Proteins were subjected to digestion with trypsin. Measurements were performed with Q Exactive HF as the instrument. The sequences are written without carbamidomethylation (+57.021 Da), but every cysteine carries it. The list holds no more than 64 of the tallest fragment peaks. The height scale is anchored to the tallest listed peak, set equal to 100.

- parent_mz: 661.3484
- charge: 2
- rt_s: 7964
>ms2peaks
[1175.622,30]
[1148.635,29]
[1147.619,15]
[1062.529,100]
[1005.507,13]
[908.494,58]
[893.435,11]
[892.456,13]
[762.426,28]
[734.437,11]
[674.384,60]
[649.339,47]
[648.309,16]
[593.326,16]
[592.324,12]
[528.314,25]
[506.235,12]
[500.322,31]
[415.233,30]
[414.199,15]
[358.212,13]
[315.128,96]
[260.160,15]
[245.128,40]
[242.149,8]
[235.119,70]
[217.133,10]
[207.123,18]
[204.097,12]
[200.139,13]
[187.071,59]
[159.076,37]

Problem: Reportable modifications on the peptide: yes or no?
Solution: No modifications to list.

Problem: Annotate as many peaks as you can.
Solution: a2 (159.076) | b2 (187.071) | int. PH-CO (207.123) | int. PF-CO (217.133) | int. PH (235.119) | y2-H2O (242.149) | int. PF (245.128) | y2 (260.160) | b3 (315.128) | int. PFI (358.212) | b4 (414.199) | int. PFIG (415.233) | int. PFIGI (528.314) | int. PHPFI (592.324) | b6 (648.309) | int. PHPFIG (649.339) | y6 (674.384) | y8 (908.494) | b9 (1005.507) | b10 (1062.529) | a11 (1147.619) | b11 (1175.622)

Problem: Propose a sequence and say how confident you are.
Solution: GEQVPHPFIGIQ (prob. 99%)

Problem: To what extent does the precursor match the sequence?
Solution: A theoretical m/z of 661.3486 puts the error at -0.3 ppm.

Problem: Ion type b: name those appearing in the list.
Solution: b2, b3, b4, b6, b9, b10 and b11.

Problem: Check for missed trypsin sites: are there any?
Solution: Missed sites: 0.

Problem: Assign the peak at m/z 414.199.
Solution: Assignment for m/z 414.199: b4, i.e. the first 4 residues (GEQV), charge 1+.